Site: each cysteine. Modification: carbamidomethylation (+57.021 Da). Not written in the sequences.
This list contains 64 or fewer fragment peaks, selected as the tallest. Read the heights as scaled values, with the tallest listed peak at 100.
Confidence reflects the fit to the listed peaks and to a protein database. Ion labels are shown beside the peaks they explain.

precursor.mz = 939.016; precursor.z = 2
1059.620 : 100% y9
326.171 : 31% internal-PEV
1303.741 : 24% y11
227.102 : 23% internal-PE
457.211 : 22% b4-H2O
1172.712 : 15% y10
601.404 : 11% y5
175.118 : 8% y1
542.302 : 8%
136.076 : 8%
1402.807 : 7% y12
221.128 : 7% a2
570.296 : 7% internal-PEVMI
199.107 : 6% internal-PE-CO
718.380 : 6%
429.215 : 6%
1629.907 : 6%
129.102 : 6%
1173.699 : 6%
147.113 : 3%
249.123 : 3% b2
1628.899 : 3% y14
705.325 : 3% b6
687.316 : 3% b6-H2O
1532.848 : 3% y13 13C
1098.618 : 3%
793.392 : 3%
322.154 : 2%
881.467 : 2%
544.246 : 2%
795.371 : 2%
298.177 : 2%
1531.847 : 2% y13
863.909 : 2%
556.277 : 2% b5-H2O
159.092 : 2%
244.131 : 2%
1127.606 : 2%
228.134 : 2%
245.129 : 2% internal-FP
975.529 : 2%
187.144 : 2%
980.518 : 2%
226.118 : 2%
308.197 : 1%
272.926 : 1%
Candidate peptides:
1) TFPEVMIPVFDILLSR [very high]
Modified residues: none
Explained intensity: 77%
Cleavages seen: 8 of 15
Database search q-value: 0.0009
Organism: Mus musculus
Precursor neutral mass: 1876.017 Da

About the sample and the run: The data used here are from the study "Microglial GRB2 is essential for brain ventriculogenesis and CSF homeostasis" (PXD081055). The biological source of the sample is Mus musculus. Recorded for this sample: material: whole brain; genotype: microglia-specific Grb2 knockout (Cx3cr1-Cre Grb2 fl/fl); health: hydrocephalus. Cleaved with trypsin. Instrument: Q Exactive Plus, HCD.